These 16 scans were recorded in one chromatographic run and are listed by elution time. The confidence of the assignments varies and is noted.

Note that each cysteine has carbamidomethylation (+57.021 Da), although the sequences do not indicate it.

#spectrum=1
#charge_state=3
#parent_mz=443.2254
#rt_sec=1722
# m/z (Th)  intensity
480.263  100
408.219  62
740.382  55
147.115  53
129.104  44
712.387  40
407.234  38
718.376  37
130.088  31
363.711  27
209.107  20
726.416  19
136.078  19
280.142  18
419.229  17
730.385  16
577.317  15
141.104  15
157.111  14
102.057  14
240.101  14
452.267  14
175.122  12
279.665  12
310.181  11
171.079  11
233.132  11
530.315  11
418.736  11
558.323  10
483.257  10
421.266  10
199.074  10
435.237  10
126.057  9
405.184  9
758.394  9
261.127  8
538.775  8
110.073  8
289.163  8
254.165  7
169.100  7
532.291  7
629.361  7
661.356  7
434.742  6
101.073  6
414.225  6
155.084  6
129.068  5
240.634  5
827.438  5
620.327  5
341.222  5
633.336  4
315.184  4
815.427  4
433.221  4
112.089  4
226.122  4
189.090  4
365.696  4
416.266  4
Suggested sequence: ESEQQPAHFVR
Confidence in the match: highly likely
Other contenders: n/a
Chemical formula: C57H86N18O19
Calculated monoisotopic mass: 1326.6317 Da
Bonds covered: 5 of 10
Source protein: Cd(2+)-exporting ATPase (cadA, A0A7Z8CZW0)
Protein's organism: Carnobacterium divergens
Ion assignments:
101.07,Q immonium
102.06,a1
110.07,H immonium
112.09,R-NH3 immonium
157.11,y1-H2O
175.12,y1
189.09,a2
199.07,b2-H2O
279.67,y4++
315.18,y5++
363.71,y6++
419.23,y7-NH3++
421.27,y3
483.26,y8-NH3++
558.32,y4
629.36,y5
726.42,y6

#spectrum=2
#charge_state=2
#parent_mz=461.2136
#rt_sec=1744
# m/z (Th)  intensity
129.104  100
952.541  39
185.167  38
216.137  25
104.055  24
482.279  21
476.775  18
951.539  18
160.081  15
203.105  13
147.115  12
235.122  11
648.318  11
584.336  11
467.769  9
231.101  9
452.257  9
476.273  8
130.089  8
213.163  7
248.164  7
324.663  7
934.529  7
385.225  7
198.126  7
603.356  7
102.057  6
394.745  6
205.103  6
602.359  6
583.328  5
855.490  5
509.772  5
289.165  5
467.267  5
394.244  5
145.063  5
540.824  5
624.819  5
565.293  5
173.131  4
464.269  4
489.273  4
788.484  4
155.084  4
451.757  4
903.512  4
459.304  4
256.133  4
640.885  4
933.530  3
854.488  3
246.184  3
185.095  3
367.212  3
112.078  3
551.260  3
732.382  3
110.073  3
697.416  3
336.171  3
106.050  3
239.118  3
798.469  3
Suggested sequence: SGEPFDNR
Confidence in the match: highly likely
Other contenders: n/a
Chemical formula: C38H56N12O15
Calculated monoisotopic mass: 920.3988 Da
Bonds covered: 4 of 7
Ion assignments:
102.06,E immonium
145.06,b2
289.17,y2
324.66,y5++
551.26,y4
648.32,y5

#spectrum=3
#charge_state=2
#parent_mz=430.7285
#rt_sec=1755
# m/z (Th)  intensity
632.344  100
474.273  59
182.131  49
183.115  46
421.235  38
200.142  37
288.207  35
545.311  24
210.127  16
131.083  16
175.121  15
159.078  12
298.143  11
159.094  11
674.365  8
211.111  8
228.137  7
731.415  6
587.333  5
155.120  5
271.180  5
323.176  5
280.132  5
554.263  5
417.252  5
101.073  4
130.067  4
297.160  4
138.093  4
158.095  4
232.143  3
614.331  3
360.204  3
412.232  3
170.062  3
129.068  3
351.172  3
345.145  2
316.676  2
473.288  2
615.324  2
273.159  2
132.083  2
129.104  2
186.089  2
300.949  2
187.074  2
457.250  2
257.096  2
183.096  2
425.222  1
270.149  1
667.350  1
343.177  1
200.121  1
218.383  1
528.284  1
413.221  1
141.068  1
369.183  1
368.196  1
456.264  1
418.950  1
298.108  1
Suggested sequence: WSNIQGR
Confidence in the match: highly likely
Other contenders: n/a
Chemical formula: C37H57N13O11
Calculated monoisotopic mass: 859.4300 Da
Bonds covered: 6 of 6
Ion assignments:
101.07,Q immonium
158.10,y1-NH3
159.09,W immonium
175.12,y1
232.14,y2
343.18,y3-NH3
360.20,y3
456.26,y4-NH3
473.29,y4
587.33,y5
674.37,y6
Probable co-eluting peptide: QVSAGELR, 2+, precursor 430.24. Ions: b2 228.14, y2 288.21, y3 417.25, y4 474.27, y5 545.31, y6 632.34, y7 731.42

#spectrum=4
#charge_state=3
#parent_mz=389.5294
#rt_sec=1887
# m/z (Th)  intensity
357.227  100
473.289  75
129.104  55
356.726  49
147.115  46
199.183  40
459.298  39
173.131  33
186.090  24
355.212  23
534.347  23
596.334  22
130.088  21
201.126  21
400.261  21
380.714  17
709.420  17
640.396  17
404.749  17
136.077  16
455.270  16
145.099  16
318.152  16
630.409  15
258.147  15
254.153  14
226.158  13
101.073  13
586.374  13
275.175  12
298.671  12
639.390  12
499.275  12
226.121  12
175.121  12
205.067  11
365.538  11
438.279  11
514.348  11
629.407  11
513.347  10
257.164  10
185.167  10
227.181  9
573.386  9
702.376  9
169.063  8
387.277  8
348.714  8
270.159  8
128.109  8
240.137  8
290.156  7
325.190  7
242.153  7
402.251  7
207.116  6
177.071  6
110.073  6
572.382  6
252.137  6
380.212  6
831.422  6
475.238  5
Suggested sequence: TAYENLHYR
Confidence in the match: highly likely
Other contenders: n/a
Chemical formula: C52H75N15O16
Calculated monoisotopic mass: 1165.5516 Da
Bonds covered: 4 of 8
Source protein: Cysteine--tRNA ligase (cysS, A0A2R7ZQV7)
Protein's organism: Carnobacterium divergens
Ion assignments:
110.07,H immonium
136.08,Y immonium
145.10,a2
175.12,y1
475.24,y3
702.38,y5
831.42,y6

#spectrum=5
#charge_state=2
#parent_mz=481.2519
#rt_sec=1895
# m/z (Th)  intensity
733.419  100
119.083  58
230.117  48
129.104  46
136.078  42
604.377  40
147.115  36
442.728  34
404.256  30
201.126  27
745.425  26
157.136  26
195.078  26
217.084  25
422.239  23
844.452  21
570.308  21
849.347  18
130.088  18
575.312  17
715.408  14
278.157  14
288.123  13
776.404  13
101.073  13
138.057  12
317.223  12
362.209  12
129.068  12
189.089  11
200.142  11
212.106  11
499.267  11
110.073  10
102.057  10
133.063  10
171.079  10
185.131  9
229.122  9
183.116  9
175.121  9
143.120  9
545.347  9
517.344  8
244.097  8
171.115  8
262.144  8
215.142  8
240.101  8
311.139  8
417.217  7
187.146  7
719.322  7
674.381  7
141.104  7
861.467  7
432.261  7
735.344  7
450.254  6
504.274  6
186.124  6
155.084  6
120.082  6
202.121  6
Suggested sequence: TDAVALEDK
Confidence in the match: highly likely
Other contenders: n/a
Chemical formula: C40H68N10O17
Calculated monoisotopic mass: 960.4764 Da
Bonds covered: 6 of 8
Source protein: Murein transglycosylase (CKN69_07065, A0A7Z8CYL9)
Protein's organism: Carnobacterium divergens
Ion assignments:
102.06,E immonium
129.10,y1-H2O
130.09,y1-NH3
147.12,y1
189.09,a2
217.08,b2
262.14,y2
288.12,b3
504.27,y4
575.31,y5
674.38,y6
745.43,y7
Probable co-eluting peptide: TQESISGIK, 2+, precursor 481.77. Ions: b2 230.12, y3 317.22, y4 404.26, y5 517.34, y6 604.38, y7 733.42

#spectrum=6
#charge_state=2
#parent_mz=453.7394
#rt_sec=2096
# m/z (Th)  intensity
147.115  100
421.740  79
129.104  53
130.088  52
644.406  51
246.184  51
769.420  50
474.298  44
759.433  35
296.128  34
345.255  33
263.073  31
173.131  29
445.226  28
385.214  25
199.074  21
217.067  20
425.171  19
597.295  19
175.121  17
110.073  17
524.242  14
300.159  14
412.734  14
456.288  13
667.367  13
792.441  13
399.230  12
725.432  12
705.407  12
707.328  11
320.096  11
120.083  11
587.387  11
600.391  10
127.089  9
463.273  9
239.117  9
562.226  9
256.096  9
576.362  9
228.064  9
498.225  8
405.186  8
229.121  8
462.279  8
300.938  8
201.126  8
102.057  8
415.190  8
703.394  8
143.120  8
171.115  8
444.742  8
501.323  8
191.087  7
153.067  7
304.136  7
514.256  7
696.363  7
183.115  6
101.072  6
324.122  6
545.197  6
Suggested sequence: M(ox)DGIEVVK
Confidence in the match: almost certain
Other contenders: n/a
Chemical formula: C38H67N9O14S
Calculated monoisotopic mass: 905.4528 Da
Bonds covered: 7 of 7
Ion assignments:
102.06,E immonium
129.10,y1-H2O
130.09,y1-NH3
147.12,y1
199.07,b2-CH4SO
246.18,y2
256.10,b3-CH4SO
263.07,b2
300.16,int. GIE
320.10,b3
345.26,y3
399.23,int. GIEV
415.19,int. DGIE
421.74,parent-CH4SO++
445.23,parent-NH3++
456.29,y4-H2O
474.30,y4
498.23,b5-CH4SO
562.23,b5
587.39,y5
597.30,b6-CH4SO
644.41,y6
696.36,b7-CH4SO
759.43,y7

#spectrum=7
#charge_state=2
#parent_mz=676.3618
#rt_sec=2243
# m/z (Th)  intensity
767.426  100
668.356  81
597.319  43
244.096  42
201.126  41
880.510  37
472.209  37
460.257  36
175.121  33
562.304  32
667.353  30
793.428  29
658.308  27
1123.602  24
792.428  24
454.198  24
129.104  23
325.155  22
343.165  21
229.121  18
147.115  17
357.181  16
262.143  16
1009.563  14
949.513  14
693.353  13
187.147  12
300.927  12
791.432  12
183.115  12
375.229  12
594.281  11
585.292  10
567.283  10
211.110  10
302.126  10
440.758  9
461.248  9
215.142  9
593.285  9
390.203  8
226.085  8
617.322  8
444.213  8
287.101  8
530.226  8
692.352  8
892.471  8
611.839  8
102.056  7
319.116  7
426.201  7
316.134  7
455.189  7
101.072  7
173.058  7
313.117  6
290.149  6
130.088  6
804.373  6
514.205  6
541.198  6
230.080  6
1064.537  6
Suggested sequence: EVNEIVAHGIDR
Confidence in the match: almost certain
Other contenders: n/a
Chemical formula: C57H94N18O20
Calculated monoisotopic mass: 1350.6892 Da
Bonds covered: 10 of 11
Ion assignments:
102.06,a1
175.12,y1
201.13,a2
211.11,b2-H2O
226.09,int. NE-H2O
229.12,b2
244.10,int. NE
290.15,y2
325.16,b3-H2O
343.17,b3
357.18,int. NEI
440.76,y8++
444.21,a4
454.20,b4-H2O
460.26,y4
472.21,b4
562.30,y10++
567.28,b5-H2O
585.29,b5
597.32,y5
611.84,y11++
667.35,parent-H2O++
668.36,y6
767.43,y7
880.51,y8
892.47,b8
1009.56,y9
1123.60,y10

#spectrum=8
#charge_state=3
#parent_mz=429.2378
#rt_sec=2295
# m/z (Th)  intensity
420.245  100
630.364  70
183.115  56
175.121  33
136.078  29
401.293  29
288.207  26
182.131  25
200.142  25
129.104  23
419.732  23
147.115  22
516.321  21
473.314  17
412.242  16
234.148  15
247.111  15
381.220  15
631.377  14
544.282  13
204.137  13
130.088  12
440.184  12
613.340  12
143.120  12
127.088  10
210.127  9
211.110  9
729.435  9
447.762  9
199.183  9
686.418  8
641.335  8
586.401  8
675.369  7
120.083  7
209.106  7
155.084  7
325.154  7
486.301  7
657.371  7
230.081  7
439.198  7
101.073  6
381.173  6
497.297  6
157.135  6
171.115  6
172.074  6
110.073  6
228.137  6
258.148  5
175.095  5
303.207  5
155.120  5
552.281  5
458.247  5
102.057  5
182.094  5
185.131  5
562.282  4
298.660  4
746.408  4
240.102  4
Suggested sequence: EYVAHLSPIEK
Confidence in the match: highly likely
Other contenders: n/a
Chemical formula: C59H92N14O18
Calculated monoisotopic mass: 1284.6714 Da
Bonds covered: 6 of 10
Source protein: Mga helix-turn-helix domain-containing protein (CKN69_06380, A0A2R8A2X8)
Protein's organism: Carnobacterium divergens
Ion assignments:
102.06,a1
110.07,H immonium
129.10,y1-H2O
130.09,y1-NH3
136.08,Y immonium
147.12,y1
258.15,y2-H2O
412.24,y7++
447.76,y8++
486.30,y4
497.30,y9++
686.42,y6
Probable co-eluting peptide: QVNDLLR, 2+, precursor 429.25. Ions: y1 175.12, b2 228.14, y2 288.21, y3 401.29, y4 516.32, y5 630.36, y6 729.44

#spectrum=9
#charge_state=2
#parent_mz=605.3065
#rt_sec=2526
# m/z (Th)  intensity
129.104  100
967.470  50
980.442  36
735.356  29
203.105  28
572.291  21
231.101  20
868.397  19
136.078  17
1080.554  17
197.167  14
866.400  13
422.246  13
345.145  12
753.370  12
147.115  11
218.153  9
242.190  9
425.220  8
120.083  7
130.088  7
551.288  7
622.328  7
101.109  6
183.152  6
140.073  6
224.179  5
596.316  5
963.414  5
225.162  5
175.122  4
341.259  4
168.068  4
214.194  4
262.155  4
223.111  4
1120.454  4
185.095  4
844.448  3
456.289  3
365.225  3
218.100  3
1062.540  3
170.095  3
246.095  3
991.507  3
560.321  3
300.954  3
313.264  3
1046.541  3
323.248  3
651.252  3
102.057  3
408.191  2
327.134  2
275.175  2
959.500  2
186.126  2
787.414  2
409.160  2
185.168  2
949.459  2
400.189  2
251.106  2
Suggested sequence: YSDNGLWVQK
Confidence in the match: highly likely
Other contenders: n/a
Chemical formula: C55H80N14O17
Calculated monoisotopic mass: 1208.5826 Da
Bonds covered: 5 of 9
Ion assignments:
101.11,K immonium
129.10,y1-H2O
130.09,y1-NH3
136.08,Y immonium
147.12,y1
223.11,a2
251.11,b2
275.18,y2
560.32,y4
959.50,y8
1046.54,y9
Probable co-eluting peptide: TENMYFYSR, 2+, precursor 605.77. Ions: y1 175.12, b2 231.10, y2 262.16, b3 345.15, y3 425.22, y4 572.29, y5 735.36, y6 866.40, y7 980.44

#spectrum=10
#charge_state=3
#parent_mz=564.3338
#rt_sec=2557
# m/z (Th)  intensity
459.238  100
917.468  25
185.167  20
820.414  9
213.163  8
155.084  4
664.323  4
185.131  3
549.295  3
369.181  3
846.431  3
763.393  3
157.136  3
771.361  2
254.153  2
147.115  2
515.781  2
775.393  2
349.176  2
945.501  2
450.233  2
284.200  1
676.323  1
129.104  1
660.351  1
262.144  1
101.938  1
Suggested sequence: ITHIPTGIVVASQAQR
Confidence in the match: about even
Other contenders: n/a
Ion assignments:
660.35,y6

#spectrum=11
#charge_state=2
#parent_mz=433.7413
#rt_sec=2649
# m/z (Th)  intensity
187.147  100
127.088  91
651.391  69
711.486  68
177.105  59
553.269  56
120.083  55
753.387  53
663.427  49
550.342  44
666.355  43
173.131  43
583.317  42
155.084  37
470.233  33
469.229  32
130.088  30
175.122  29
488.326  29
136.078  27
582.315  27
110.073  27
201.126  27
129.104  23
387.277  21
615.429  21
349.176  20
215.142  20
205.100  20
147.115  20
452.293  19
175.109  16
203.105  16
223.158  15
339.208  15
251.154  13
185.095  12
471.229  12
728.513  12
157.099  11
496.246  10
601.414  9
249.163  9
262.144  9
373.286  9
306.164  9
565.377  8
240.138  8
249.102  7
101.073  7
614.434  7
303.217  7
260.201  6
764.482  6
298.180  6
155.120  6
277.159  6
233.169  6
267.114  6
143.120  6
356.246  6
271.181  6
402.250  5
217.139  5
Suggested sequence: LSIGFSDK
Confidence in the match: almost certain
Other contenders: n/a
Chemical formula: C39H63N9O13
Calculated monoisotopic mass: 865.4545 Da
Bonds covered: 7 of 7
Ion assignments:
120.08,F immonium
129.10,y1-H2O
130.09,y1-NH3
147.12,y1
173.13,a2
201.13,b2
262.14,y2
349.18,y3
496.25,y4
553.27,y5
666.36,y6
753.39,y7
Probable co-eluting peptide: TLYTVIR, 2+, precursor 433.27. Ions: y1 175.12, b2 215.14, y3 387.28, y4 488.33, y5 651.39, y6 764.48

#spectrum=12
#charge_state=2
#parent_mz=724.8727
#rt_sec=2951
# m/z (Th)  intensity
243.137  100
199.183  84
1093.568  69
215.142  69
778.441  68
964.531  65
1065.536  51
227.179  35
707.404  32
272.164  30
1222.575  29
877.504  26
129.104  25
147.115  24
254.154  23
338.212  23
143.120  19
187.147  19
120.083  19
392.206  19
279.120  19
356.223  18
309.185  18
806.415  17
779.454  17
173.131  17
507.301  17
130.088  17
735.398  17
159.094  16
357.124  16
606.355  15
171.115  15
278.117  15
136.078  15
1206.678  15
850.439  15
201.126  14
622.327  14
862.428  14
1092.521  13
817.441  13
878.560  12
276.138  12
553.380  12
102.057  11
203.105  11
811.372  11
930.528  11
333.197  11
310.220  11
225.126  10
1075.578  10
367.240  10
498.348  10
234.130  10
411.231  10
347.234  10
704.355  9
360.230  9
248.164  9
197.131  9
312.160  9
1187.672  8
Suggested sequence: LIENEDLDFNVK
Confidence in the match: highly likely
Other contenders: n/a
Chemical formula: C64H101N15O23
Calculated monoisotopic mass: 1447.7195 Da
Bonds covered: 7 of 11
Source protein: DNA mismatch repair protein MutL (mutL, A0AAW8R8T0)
Protein's organism: Carnobacterium divergens
Ion assignments:
102.06,E immonium
120.08,F immonium
129.10,y1-H2O
130.09,y1-NH3
147.12,y1
199.18,a2
227.18,b2
338.21,b3-H2O
356.22,b3
360.23,y3
507.30,y4
622.33,y5
850.44,y7
1222.58,y10

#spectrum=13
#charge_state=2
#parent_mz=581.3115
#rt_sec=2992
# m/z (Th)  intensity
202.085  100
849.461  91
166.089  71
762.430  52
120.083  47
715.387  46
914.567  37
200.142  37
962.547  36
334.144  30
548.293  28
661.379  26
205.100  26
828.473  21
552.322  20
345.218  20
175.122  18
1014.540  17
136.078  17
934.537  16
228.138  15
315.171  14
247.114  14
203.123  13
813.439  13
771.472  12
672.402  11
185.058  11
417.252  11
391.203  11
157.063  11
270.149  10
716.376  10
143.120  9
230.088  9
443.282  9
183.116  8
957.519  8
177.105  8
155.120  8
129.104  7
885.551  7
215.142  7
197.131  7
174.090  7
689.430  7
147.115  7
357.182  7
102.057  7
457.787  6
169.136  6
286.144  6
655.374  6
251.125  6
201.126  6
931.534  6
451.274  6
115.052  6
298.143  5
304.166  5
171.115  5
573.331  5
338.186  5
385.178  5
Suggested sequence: FGEIYTIYR
Confidence in the match: almost certain
Other contenders: n/a
Chemical formula: C56H80N12O15
Calculated monoisotopic mass: 1160.5866 Da
Bonds covered: 8 of 8
Source protein: Lipid II isoglutaminyl synthase (glutamine-hydrolyzing) subunit MurT (murT, A0A5F0MXP9)
Protein's organism: Carnobacterium divergens
Ion assignments:
102.06,E immonium
120.08,F immonium
136.08,Y immonium
175.12,y1
177.11,a2
205.10,b2
334.14,b3
338.19,y2
451.27,y3
552.32,y4
715.39,y5
828.47,y6
957.52,y7
1014.54,y8
Probable co-eluting peptide: NLYVVIDPTK, 2+, precursor 581.34. Ions: y1 147.12, b2 228.14, y3 345.22, b3 391.20, y5 573.33, y6 672.40, y7 771.47, y8 934.54

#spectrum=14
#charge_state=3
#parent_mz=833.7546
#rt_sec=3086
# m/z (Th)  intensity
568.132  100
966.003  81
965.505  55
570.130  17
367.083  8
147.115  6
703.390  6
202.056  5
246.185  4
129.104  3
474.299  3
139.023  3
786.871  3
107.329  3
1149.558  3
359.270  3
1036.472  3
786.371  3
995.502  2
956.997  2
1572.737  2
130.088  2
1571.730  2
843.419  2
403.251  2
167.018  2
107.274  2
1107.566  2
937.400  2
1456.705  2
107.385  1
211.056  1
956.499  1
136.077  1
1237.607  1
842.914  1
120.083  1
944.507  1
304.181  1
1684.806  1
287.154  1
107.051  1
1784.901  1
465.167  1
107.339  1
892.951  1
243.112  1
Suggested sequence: KDEATNYDVLLNQYEPGMTVAK
Confidence in the match: highly likely
Other contenders: n/a
Chemical formula: C109H171N27O38S
Calculated monoisotopic mass: 2498.1999 Da
Bonds covered: 7 of 21
Source protein: Metal-dependent carboxypeptidase (MX635_11445, A0AAW8REU4)
Protein's organism: Carnobacterium divergens
Ion assignments:
129.10,y1-H2O
130.09,y1-NH3
136.08,Y immonium
147.12,y1
703.39,y7
937.40,b8
995.50,y9
1036.47,b9
1149.56,b10
1237.61,y11

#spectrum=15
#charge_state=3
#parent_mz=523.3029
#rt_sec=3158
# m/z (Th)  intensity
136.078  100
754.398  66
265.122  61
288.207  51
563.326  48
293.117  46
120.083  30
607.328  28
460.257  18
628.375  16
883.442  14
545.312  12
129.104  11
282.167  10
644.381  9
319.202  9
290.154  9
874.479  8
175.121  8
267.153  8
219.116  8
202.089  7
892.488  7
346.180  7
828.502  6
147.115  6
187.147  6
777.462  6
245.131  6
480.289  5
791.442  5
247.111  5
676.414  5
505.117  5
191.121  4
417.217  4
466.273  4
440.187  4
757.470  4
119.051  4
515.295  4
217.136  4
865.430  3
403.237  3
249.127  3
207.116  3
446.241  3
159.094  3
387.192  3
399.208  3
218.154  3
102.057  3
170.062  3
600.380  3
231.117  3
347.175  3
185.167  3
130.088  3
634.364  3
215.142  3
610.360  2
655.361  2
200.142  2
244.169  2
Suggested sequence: KLTDGLYTIPFTAK
Confidence in the match: almost certain
Other contenders: n/a
Chemical formula: C74H118N16O21
Calculated monoisotopic mass: 1566.8657 Da
Bonds covered: 9 of 13
Ion assignments:
120.08,F immonium
129.10,y1-H2O
130.09,y1-NH3
136.08,Y immonium
147.12,y1
200.14,y2-H2O
218.15,y2
282.17,y5++
319.20,y3
346.18,int. PFT
387.19,int. LTDG
417.22,int. PFTA
466.27,y4
515.30,b5
545.31,y5-H2O
563.33,y5
600.38,a6
610.36,b6-H2O
628.38,b6
676.41,y6
777.46,y7
791.44,b7
874.48,b8-H2O
892.49,b8
Probable co-eluting peptide: YEFFGDLR, 2+, precursor 523.76. Ions: y1 175.12, y2 288.21, b2 293.12, y3 403.24, b3 440.19, y4 460.26, y5 607.33, y6 754.40, y7 883.44

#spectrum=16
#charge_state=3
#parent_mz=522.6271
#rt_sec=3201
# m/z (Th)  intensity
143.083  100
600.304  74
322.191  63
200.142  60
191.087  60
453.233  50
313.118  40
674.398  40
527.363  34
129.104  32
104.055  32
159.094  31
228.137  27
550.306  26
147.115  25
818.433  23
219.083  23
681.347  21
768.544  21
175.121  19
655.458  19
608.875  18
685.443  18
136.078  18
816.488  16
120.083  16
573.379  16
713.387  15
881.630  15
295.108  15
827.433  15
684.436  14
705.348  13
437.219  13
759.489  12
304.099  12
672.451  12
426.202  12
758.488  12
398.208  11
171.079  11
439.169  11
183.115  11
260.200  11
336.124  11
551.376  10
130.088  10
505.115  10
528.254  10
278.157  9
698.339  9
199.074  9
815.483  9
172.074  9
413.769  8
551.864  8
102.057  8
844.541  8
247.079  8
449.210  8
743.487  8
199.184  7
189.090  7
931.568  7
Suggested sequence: SMMDGYLLKPGIIK
Confidence in the match: almost certain
Other contenders: n/a
Chemical formula: C71H120N16O19S2
Calculated monoisotopic mass: 1564.8357 Da
Bonds covered: 8 of 13
Ion assignments:
104.06,M immonium
129.10,y1-H2O
130.09,y1-NH3
136.08,Y immonium
147.12,y1
191.09,a2
219.08,b2
260.20,y2
304.10,int. MDG
336.12,int. DGY
449.21,int. DGYL
527.36,y5
608.88,y11++
655.46,y6
674.40,y12++
768.54,y7
881.63,y8

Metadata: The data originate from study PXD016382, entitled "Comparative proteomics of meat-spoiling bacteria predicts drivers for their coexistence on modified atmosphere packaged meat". Sample conditions: material: bacterial cells; medium: meat simulation medium; time: exponential growth phase. Digestion enzyme: trypsin. Instrument used: Q Exactive HF-X. Fragmentation used: HCD.